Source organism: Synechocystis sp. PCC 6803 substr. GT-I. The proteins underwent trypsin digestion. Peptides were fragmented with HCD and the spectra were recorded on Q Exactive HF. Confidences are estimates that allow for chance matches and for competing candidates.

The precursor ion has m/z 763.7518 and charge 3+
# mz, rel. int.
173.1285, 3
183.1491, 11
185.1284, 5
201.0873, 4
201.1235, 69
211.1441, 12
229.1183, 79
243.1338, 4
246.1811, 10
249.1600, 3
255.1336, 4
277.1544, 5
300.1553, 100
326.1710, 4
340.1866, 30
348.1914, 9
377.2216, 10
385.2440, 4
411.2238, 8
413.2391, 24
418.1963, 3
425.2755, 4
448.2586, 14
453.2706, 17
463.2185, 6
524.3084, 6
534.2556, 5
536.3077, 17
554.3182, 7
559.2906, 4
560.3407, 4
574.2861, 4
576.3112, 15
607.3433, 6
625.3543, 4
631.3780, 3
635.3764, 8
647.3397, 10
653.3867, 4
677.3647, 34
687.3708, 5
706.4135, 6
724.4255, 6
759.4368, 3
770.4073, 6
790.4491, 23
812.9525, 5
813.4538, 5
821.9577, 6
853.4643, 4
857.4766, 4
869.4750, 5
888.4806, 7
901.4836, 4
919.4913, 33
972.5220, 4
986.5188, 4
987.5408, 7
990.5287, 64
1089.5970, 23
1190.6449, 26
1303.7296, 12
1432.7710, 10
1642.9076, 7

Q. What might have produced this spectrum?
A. DLALYAPLELTVAELTQAMVK
Posterior probability: 0.99

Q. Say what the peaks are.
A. b3 (300.1553); b2 (229.1183); a2 (201.1235); y9 (990.5287); y6 (677.3647); y8 (919.4913); int(PLE) (340.1866); y11 (1190.6449); b4 (413.2391); y10 (1089.5970); y7 (790.4491); int(PLEL) (453.2706); y4 (448.2586); int(PL) (211.1441); y12 (1303.7296); int(PL-CO) (183.1491); y3 (377.2216); b6 (647.3397); y2 (246.1811); y13 (1432.7710); int(ALY) (348.1914); int(APLE) (411.2238); int(PLELT) (554.3182); y15 (1642.9076); y15++ (821.9577); int(LA) (185.1284); y15-H2O++ isotope (813.4538); int(LY) (277.1544); y15-H2O++ (812.9525); int(AE) (201.0873); a4 (385.2440); y9-H2O (972.5220); b9 (986.5188); int(PLELTV) (653.3867); y8-H2O (901.4836); int(LE) (243.1338); y5-NH3 (559.2906); b8 (857.4766); int(LY-CO) (249.1600)
Likely co-fragmented peptide: MDSTLGLEIIEVVEQAAIASAK [z=3] - y6 (560.3407); y7 (631.3780); y8 (759.4368); y9 (888.4806); y10 (987.5408)